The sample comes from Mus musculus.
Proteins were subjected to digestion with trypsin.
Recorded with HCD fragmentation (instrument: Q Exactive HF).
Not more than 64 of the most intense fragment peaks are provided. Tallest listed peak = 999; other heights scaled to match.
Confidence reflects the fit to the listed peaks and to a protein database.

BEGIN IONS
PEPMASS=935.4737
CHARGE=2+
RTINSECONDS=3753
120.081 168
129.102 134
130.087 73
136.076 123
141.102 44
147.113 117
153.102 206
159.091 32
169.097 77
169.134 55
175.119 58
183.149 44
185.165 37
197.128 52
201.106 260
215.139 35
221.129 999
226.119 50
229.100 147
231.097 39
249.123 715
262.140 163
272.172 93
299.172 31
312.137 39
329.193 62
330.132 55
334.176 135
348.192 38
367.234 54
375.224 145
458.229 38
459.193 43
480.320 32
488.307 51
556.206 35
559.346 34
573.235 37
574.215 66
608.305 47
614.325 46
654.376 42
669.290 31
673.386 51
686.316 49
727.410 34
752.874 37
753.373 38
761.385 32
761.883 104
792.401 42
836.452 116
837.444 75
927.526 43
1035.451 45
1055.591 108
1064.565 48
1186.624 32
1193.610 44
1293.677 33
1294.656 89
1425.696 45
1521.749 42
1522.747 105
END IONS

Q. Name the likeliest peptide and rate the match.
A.
* TFVPMTEN[+0.9840]IYNAIIDK	85%

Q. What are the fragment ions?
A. Imm-F 120.081 | y(1)-H2O 129.102 | y(1)-NH3 130.087 | Imm-Y 136.076 | y(1) 147.113 | int VP-CO 169.134 | int VP 197.128 | int PM-CO 201.106 | a(2) 221.129 | int PM 229.100 | int TE 231.097 | b(2) 249.123 | y(2) 262.140 | int NAI 299.172 | b(3) 348.192 | y(3) 375.224 | int PMTE 459.193 | y(4) 488.307 | y(5) 559.346 | int PMTEN[+0.9840] 574.215 | y(6) 673.386 | y(13)-H2O++ 752.874 | y(13)-H2O++ iso1 753.373 | y(13)++ 761.883 | y(7) 836.452 | y(9) 1064.565 | y(10) 1193.610 | y(11) 1294.656 | y(12) 1425.696 | y(13) 1522.747

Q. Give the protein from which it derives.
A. Long-chain fatty acid transport protein 2 (Slc27a2, O35488), residues 601 to 616.

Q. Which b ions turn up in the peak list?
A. b2 and b3.

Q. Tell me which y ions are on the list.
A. y1, y2, y3, y4, y5, y6, y7, y9, y10, y11, y12 and y13.

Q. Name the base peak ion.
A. m/z 221.129 corresponds to a(2), i.e. the first 2 residues (TF), charge 1+, minus CO.